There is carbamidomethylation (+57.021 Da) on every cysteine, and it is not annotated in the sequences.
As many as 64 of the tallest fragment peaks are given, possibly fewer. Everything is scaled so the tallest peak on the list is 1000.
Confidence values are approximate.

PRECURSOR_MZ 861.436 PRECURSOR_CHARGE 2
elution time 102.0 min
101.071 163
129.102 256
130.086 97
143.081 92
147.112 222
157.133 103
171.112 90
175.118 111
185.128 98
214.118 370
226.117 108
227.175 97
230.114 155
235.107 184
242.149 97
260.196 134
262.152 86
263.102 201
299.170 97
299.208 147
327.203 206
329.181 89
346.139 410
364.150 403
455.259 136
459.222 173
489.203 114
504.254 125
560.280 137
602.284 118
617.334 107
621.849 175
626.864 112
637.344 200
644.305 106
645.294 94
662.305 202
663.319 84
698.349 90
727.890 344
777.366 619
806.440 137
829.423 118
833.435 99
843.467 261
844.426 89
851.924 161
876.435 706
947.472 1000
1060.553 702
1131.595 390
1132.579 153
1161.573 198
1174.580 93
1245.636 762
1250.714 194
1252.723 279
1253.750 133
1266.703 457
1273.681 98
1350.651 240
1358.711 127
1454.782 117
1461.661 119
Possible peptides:
1. DFTINALAVCLNQSR | almost certain, 99%
PTMs: only the fixed ones; Chemical formula: C73H120N22O24S; Calculated monoisotopic mass: 1720.8567 Da; Explained intensity: 53%; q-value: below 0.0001; Precursor neutral mass: 1720.857 Da
Fragment matches:
101.07 Imm-Q
157.13 int(AL-CO)
171.11 int(AV)
175.12 y1
185.13 int(AL)
235.11 a2
262.15 y2
263.10 b2
299.17 int(INA)
329.18 int(TIN)
346.14 b3-H2O
364.15 b3
459.22 b4-H2O
504.25 y4
617.33 y5
644.31 b6-H2O
645.29 b6-NH3
662.31 b6
777.37 y6
876.44 y7
947.47 y8
1060.55 y9
1131.60 y10
1245.64 y11
1358.71 y12

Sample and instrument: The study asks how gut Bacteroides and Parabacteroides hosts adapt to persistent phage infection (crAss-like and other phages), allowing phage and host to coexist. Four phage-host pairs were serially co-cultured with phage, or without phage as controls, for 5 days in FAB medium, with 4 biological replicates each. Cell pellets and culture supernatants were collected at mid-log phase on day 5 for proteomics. Proteins were cut into peptides with trypsin. Peptides were fragmented with HCD and the spectra were recorded on Orbitrap Exploris 480.